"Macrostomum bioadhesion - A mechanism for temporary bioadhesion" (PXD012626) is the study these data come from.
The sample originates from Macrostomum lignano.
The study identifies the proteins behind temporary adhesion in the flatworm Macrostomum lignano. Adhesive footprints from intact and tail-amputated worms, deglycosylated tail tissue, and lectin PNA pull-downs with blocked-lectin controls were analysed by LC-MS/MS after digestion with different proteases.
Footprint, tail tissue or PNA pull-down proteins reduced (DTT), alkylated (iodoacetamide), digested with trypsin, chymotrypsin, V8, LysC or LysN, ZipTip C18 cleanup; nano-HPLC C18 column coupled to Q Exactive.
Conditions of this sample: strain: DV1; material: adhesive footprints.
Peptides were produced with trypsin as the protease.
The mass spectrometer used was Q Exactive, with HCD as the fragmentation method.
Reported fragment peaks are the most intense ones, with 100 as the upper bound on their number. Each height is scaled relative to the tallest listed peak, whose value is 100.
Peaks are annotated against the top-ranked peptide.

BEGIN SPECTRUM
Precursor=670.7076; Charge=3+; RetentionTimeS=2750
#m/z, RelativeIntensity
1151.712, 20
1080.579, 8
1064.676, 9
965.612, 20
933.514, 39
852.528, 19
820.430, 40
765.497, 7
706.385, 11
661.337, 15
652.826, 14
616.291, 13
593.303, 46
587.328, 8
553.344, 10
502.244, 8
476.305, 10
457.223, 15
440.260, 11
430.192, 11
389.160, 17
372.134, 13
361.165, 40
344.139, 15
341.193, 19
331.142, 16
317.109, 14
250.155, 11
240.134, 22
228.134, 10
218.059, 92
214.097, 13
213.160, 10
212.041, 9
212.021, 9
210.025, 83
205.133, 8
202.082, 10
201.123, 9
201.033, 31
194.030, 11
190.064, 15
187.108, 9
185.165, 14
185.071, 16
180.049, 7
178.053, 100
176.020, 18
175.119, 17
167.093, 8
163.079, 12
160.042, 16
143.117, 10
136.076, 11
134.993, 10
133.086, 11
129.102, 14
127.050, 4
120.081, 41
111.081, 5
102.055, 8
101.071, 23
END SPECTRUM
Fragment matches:
y1-H2O: 129.102
a2: 190.064
b2: 218.059
internal DSN: 317.109
b3: 331.142
y2: 341.193
internal DSNL: 430.192
y3: 440.260
y4: 553.344
y6: 765.497
y7: 852.528
y8: 965.612
y9: 1064.676
y10: 1151.712
Top hit: GC[Carbamidomethyl]IVDSNLSVLSLVIVH[Carbamidomethyl]K
Est. probability: 75%